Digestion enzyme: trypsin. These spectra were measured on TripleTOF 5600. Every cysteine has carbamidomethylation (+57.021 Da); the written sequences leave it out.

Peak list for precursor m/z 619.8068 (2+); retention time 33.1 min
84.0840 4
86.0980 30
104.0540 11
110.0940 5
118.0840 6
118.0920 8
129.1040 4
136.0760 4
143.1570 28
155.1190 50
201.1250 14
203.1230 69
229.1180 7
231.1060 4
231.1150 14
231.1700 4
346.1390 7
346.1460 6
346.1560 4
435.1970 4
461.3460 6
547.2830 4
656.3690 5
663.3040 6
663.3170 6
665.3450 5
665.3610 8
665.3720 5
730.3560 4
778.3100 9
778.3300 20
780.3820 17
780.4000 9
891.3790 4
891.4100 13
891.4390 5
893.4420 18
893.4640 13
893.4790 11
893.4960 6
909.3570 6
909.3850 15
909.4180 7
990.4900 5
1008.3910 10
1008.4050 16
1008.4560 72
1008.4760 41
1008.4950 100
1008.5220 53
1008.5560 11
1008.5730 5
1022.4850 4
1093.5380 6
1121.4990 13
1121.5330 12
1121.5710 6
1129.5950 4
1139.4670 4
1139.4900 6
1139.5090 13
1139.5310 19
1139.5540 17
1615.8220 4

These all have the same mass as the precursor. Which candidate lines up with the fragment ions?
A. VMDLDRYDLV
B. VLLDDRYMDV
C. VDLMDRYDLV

VMDLDRYDLV, listed as A.

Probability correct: 99%
Peak assignments:
86.0980: imm. L/I
104.0540: imm. M
118.0840: y(1)+
136.0760: imm. Y
201.1250: internal DL-CO
203.1230: a(2)+
229.1180: internal DL
231.1150: b(2)+
231.1700: y(2)+
346.1460: b(3)+
435.1970: internal DRY
665.3610: y(5)+
730.3560: b(6)+
780.3820: y(6)+
893.4790: y(7)+
990.4900: y(8)-H2O+
1008.4560: b(8)+
1008.4950: y(8)+
1093.5380: a(9)+
1121.5330: b(9)+
1139.5310: y(9)+